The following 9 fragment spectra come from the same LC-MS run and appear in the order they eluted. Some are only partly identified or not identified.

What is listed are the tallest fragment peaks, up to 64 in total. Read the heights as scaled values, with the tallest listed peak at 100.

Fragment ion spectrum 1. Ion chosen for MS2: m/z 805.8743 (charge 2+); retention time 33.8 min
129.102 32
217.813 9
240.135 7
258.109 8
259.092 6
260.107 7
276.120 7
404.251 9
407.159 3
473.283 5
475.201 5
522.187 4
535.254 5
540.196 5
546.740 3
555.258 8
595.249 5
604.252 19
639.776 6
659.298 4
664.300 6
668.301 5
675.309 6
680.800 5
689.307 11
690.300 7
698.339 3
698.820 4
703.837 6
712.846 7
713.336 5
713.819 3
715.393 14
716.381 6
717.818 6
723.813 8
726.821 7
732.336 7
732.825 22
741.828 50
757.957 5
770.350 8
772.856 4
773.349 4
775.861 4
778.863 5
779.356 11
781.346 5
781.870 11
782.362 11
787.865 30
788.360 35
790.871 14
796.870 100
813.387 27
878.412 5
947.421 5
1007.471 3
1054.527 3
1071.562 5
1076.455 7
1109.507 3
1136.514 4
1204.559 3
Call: GERLNQDQLDAVSK with a calcium ion in place of two protons (+37.947 Da) (unlocalised) [0.90]
Protein's organism: Mus musculus
Peak identities:
mz,ion
129.10,y1-H2O
404.25,y4
540.20,y5-NH3
595.25,b10-H2O^2
604.25,b10^2
639.78,b11^2
680.80,b12-NH3^2
689.31,b12^2
703.84,y12-H2O^2
712.85,y12^2
723.81,b13-H2O^2
732.83,b13^2
781.35,y7-NH3
796.87,prec-H2O^2
813.39,b7
1054.53,b9

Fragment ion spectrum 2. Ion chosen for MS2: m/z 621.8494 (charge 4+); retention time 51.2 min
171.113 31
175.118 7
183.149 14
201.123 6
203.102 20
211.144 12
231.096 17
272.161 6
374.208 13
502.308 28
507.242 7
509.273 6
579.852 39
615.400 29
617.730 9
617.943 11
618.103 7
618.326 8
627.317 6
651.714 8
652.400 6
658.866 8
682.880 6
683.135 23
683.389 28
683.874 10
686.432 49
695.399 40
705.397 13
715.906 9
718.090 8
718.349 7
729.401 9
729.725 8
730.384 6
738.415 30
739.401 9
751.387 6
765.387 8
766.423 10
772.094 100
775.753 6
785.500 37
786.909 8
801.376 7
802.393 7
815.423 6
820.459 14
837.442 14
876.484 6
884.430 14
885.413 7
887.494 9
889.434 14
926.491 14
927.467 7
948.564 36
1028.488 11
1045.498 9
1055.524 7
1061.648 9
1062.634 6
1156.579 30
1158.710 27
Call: AVTEMN(-17.03)GRIVGSKPLYVALAQRK [0.60]
Peak identities:
mz,ion
171.11,b2
183.15,int(PL-CO)
201.12,int(VT)
203.10,int(TE-CO)
211.14,int(PL)
231.10,int(TE)
272.16,b3
374.21,int(PLY)
502.31,y4
579.85,y10^2
615.40,y5
651.71,y18^3
686.43,y6
695.40,y19^3
738.42,y20^3
772.09,y21^3
785.50,y7
926.49,b18-H2O^2
948.56,y8
1061.65,y9
1158.71,y10

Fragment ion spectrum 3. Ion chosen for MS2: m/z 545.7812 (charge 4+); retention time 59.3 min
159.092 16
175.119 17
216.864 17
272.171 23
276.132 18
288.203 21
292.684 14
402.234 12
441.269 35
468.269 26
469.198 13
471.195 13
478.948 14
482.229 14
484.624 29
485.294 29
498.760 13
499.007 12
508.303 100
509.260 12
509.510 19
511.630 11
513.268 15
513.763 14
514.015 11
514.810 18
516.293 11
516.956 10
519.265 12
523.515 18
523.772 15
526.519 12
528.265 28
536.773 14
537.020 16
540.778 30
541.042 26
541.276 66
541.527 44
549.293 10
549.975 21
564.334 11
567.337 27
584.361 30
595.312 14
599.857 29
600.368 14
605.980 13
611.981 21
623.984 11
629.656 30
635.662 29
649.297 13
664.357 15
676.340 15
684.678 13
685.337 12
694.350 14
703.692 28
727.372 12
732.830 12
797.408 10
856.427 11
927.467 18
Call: AGFAGDDAPRAVFPSIVGRPR, carrying an aluminium ion in place of three protons (+23.958 Da) at an undetermined site [0.90]
Peak identities:
mz,ion
175.12,y1
272.17,y2
276.13,b3
292.68,y5^2
441.27,y8^2
468.27,y4-NH3
484.62,y13^3
485.29,y4
508.30,y14^3
513.76,y19^4
514.02,y19^4 13C
514.81,y9^2
541.28,prec-H2O^4
541.53,prec-NH3^4
564.33,y10^2
567.34,y5-NH3
584.36,y5
599.86,y11^2
611.98,y17^3
635.66,y18^3
684.68,y19^3
703.69,y20^3
727.37,prec^3

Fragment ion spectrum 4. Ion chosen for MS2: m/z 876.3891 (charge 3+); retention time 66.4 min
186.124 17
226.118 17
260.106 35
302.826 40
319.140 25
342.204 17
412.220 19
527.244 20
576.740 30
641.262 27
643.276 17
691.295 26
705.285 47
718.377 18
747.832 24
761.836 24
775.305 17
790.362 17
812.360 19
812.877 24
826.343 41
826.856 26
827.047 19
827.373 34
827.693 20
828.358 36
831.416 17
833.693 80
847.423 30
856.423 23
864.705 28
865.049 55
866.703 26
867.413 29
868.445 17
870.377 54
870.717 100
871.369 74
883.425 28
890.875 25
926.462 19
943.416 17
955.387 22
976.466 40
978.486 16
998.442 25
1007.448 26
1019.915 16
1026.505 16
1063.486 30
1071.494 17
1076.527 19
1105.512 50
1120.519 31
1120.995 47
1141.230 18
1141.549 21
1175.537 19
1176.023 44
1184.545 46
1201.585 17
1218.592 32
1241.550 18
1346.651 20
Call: MQQNIQELEEQLEEEESARQK + a calcium ion in place of two protons (+37.947 Da) (site open) [0.40]
Peak identities:
mz,ion
260.11,b2
718.38,y6
847.42,y7
870.38,prec-H2O^3
870.72,prec-NH3^3
976.47,y8
1063.49,y17^2
1105.51,y9
1175.54,y19-H2O^2
1176.02,y19-NH3^2
1184.55,y19^2
1201.59,y10-NH3
1218.59,y10
1346.65,y11

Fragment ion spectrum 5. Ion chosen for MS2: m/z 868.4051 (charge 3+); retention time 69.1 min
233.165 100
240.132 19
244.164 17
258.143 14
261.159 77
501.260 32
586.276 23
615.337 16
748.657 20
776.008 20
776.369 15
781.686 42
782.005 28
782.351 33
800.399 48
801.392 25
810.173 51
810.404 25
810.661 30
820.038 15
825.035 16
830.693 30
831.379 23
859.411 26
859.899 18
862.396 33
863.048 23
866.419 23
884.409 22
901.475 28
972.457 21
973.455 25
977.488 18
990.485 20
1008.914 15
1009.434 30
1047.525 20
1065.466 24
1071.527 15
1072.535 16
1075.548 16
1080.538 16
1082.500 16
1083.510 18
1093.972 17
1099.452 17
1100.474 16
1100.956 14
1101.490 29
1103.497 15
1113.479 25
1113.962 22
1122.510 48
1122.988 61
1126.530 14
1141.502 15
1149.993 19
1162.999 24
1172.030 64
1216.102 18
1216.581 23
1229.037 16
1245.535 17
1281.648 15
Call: IFVGGIKEDTEEYNLRDYFEK, carrying a calcium ion in place of two protons (+37.947 Da) at an undetermined site [0.40]
Peak identities:
mz,ion
233.17,a2
258.14,y2-H2O
261.16,b2
586.28,y4
748.66,y18^3
781.69,y19^3
862.40,prec-H2O^3
1008.91,y15^2
1065.47,y16^2
1082.50,b18-NH3^2
1093.97,y17^2
1113.48,y18-H2O^2
1113.96,y18-NH3^2
1122.51,y18^2
1163.00,y19-H2O^2
1172.03,y19^2
1229.04,b20^2
1245.54,y20^2

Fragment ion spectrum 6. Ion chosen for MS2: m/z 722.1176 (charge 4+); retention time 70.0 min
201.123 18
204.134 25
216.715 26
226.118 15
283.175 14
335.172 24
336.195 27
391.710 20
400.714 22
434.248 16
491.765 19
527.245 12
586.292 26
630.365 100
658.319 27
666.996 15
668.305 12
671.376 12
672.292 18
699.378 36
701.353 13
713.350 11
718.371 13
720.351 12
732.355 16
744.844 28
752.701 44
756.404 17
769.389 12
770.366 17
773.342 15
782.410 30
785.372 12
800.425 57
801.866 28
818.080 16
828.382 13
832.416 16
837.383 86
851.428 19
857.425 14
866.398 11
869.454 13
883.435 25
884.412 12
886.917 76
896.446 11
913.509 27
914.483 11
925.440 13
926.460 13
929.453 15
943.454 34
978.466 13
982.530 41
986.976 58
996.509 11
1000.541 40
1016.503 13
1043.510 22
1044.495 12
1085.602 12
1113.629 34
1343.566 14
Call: VTDRNITLSLVANPSHLEAADPVVMGK, carrying a calcium ion in place of two protons (+37.947 Da) at an undetermined site [0.90]
Protein's organism: Mus musculus
Peak identities:
mz,ion
201.12,b2
204.13,y2
335.17,y3
391.71,b7-H2O^2
400.71,b7^2
491.77,b9-H2O^2
586.29,b5
630.37,y6
658.32,y19^3
667.00,b18^3
699.38,b6
744.84,y14^2
752.70,b21^3
782.41,b7-H2O
800.43,b7
801.87,y15^2
818.08,b23^3
828.38,y16-H2O^2
837.38,y16^2
869.45,y9-H2O
886.92,y17^2
913.51,b8
943.45,y18^2
978.47,y19-NH3^2
982.53,b9-H2O
986.98,y19^2
1000.54,b9
1043.51,y20^2
1113.63,b10

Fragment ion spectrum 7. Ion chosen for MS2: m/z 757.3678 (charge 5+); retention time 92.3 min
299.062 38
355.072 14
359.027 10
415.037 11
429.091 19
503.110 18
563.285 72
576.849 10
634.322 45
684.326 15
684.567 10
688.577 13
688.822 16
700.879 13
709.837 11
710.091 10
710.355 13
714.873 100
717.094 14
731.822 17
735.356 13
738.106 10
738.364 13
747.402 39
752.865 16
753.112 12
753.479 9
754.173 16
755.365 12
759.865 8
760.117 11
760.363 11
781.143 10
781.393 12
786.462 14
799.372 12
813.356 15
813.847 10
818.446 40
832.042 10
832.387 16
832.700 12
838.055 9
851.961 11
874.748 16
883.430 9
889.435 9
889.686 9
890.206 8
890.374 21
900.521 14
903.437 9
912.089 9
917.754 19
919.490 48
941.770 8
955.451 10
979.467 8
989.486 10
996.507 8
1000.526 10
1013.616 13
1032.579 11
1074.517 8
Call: DLYANTVLSGGTTMYPGIADRMQKEITALAPSTMK, carrying a calcium ion in place of two protons (+37.947 Da) at an undetermined site [0.20]; or DLYANTVLSGGTTMYPGLADRMQKEITALAPSTMK plus a calcium ion in place of two protons (+37.947 Da), site not determined [0.20]
Leucine and isoleucine cannot be told apart here.
Peak identities, taking the likeliest candidate:
mz,ion
563.29,y5
634.32,y6
700.88,y13-NH3^2
747.40,y7
818.45,y8
874.75,b24^3
917.75,b25^3
919.49,y9
955.45,b26^3
1032.58,y10

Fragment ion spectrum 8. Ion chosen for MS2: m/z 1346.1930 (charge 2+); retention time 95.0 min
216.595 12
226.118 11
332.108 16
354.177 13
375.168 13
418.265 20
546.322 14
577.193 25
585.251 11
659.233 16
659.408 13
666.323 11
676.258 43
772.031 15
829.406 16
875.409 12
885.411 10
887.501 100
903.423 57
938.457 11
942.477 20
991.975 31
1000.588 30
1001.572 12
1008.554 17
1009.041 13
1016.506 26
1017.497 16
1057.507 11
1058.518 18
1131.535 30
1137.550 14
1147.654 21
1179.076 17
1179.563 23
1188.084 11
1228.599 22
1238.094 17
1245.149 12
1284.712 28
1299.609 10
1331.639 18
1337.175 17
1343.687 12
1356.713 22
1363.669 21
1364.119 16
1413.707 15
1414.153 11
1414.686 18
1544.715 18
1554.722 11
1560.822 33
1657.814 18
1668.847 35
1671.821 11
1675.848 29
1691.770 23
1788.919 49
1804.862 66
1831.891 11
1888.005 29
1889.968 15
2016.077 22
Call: unknown

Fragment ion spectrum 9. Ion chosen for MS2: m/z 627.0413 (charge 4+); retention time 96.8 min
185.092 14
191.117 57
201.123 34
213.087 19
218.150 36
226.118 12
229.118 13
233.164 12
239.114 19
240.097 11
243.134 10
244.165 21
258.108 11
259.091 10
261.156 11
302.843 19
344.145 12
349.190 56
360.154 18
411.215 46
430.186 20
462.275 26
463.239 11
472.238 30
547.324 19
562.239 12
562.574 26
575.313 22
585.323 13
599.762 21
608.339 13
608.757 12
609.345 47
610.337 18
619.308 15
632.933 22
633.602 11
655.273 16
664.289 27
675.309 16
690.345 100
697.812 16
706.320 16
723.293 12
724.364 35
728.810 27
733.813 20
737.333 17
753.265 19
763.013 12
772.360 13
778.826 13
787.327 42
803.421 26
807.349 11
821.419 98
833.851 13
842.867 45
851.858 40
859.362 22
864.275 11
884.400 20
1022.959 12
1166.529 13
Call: AFKDIDIEDLEELDPDFIMAK with a calcium ion in place of two protons (+37.947 Da) (unlocalised) [0.90]
Protein's organism: Mus musculus
Peak identities:
mz,ion
185.09,int(DP-CO)
191.12,a2
201.12,y2-NH3
213.09,int(DP)
218.15,y2
229.12,int(DI)
243.13,int(IE)
259.09,int(EE)
344.15,int(DID)
349.19,y3
360.15,int(PDF)
411.22,y7^2
462.28,y4
463.24,int(FIMA)
472.24,int(KDID)
547.32,a5
575.31,b5
599.76,b10^2
609.35,y5
655.27,b11-H2O^2
664.29,b11^2
690.35,b6
724.36,y6
728.81,b12^2
763.01,y19^3
778.83,y13-NH3^2
787.33,y13^2
803.42,b7
821.42,y7
833.85,b14-H2O^2
842.87,b14^2
851.86,y14^2

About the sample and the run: The material is from Mus musculus. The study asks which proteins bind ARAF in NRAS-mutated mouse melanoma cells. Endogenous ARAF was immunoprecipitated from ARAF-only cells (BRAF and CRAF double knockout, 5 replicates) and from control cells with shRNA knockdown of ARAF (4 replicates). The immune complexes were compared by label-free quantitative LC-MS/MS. Recorded for this sample: strain: NRAS-mutated mouse melanoma cells; material: cultured melanoma cells; medium: HAM F-12 with 10% fetal bovine serum; extract: anti-ARAF immunoprecipitation, on-bead tryptic digest. The digestion used trypsin. Spectra were acquired by HCD fragmentation; the instrument was Q Exactive HF-X.